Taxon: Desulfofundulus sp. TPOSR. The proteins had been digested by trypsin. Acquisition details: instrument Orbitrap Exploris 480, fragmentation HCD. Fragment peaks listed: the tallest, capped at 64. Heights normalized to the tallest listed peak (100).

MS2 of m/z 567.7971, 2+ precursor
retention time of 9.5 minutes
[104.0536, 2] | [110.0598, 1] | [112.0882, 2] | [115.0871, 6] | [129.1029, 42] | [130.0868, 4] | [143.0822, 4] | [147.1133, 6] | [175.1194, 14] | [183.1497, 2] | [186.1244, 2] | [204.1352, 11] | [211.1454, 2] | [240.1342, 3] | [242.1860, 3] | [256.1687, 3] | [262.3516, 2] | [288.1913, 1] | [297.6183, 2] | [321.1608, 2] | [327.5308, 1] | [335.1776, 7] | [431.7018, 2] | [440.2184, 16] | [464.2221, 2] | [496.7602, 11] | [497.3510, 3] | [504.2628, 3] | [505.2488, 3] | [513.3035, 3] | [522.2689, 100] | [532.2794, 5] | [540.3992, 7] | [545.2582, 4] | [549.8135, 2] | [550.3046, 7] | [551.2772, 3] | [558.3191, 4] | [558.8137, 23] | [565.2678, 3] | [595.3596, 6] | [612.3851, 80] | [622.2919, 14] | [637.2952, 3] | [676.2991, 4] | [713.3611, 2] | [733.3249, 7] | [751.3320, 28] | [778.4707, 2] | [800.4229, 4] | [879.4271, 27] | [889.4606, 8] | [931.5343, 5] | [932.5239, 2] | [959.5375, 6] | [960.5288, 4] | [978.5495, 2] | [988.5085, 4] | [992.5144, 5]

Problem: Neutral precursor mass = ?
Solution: By the relation M = (m/z − 1.00728) × 2, M is 1133.580 Da.

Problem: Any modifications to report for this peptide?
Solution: No, none to report.

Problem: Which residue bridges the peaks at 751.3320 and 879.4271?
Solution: Observed difference: 128.0951. Matching residue: lysine (K). Residue mass: 128.0950.

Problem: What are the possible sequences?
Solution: AAIKEGTEMGK 99%

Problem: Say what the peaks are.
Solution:
129.1029 y1-H2O
751.3320 y7
879.4271 y8
440.2184 y8++
622.2919 y6
496.7602 y9++
204.1352 y2
335.1776 y3
733.3249 y7-H2O
147.1133 y1
115.0871 a2
992.5144 y9
532.2794 y10++
143.0822 b2
800.4229 b8
130.0868 y1-NH3
513.3035 b5
256.1687 b3
565.2678 y5
431.7018 y8-NH3++
464.2221 y4
186.1244 y2-H2O
104.0536 immonium M

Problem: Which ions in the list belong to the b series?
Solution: b2, b3, b5 and b8.